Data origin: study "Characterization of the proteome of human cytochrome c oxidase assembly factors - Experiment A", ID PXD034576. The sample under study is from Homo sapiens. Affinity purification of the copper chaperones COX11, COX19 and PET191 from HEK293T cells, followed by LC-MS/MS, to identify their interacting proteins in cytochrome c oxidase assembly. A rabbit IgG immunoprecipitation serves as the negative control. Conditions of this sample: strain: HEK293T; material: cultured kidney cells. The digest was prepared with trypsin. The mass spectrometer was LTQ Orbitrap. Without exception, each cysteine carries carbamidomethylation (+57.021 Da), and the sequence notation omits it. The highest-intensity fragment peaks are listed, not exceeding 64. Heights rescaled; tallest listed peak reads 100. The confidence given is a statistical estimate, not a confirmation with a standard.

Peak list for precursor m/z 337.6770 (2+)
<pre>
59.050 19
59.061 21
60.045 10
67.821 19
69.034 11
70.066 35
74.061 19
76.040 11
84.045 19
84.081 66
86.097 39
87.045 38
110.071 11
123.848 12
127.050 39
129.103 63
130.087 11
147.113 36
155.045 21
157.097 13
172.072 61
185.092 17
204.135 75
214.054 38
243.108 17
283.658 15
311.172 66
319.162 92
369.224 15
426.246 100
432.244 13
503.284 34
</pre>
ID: GNAIDGK (confident)
Modifications: none
Monoisotopic mass: 673.3395 Da
Backbone bonds with an ion: 5 of 6
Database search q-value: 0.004
Protein match: ATP synthase F(1) complex subunit alpha, mitochondrial (ATP5F1A, P25705)
Protein's organism: Homo sapiens
Specificity: one end was not made by the enzyme
Fragment ions: 84.081 = imm K-NH3, 86.097 = imm L/I, 129.103 = y1-H2O, 130.087 = y1-NH3, 147.113 = y1, 155.045 = b2-NH3, 172.072 = b2, 204.135 = y2, 243.108 = b3, 319.162 = y3, 432.244 = y4, 503.284 = y5